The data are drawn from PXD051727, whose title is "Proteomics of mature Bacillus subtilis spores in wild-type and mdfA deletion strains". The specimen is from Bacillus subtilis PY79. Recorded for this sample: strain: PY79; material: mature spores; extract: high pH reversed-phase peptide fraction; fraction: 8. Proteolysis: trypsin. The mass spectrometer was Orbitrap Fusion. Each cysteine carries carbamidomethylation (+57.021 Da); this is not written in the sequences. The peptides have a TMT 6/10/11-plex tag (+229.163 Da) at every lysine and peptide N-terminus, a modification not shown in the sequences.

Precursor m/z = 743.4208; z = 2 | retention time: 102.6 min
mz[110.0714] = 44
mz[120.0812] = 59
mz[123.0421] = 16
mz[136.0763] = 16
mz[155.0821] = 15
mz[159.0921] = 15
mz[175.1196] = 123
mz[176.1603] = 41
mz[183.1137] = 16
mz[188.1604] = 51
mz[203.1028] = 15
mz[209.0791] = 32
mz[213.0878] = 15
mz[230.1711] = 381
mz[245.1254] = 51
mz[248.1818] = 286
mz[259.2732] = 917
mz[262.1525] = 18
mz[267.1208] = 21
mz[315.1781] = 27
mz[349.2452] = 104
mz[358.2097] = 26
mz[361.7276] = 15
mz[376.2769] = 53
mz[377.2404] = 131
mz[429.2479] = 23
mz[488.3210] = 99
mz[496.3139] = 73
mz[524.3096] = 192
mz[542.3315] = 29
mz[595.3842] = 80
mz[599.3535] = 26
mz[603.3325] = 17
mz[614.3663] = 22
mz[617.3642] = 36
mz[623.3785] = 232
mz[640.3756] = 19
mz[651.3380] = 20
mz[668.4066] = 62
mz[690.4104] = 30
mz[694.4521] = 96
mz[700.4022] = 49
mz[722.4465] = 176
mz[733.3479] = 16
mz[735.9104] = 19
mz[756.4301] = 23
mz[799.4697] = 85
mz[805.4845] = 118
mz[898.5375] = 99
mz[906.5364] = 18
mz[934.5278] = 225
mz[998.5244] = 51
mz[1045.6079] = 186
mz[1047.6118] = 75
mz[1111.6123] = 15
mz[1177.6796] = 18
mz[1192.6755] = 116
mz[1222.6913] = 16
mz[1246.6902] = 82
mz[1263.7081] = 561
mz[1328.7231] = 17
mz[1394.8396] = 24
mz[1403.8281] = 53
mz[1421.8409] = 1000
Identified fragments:
175.12 → y1 +R
262.15 → y2 +S
488.32 → y4 +LL
617.36 → y5 +E
377.24 → b1 +F
524.31 → b2 +F
623.38 → b3 +V
722.45 → b4 +V
998.52 → b6 +M[+15.9949]E
1111.61 → b7 +L
245.13 → y2-NH3
358.21 → y3-NH3
599.35 → y5-H2O
700.40 → y6-CH4SO
799.47 → y7-CH4SO
898.54 → y8-CH4SO
1045.61 → y9-CH4SO
805.48 → b5-CH4SO
934.53 → b6-CH4SO
1047.61 → b7-CH4SO
349.25 → a1
496.31 → a2
595.38 → a3
694.45 → a4
120.08 → F immonium
230.17 → whole tag
Ranking:
1. FFVVM[+15.9949]ELLSR | near certain, 99%
Mods: oxidation on M5
Chemical formula: C67[13C]4H113N14[15N]O17S
Monoisotopic mass: 1484.8264 Da
Precursor error: +0.4 ppm
Intensity explained: 43%
Species: Bacillus subtilis
Observed mass: 1484.827 Da
Stretches of unproven order: none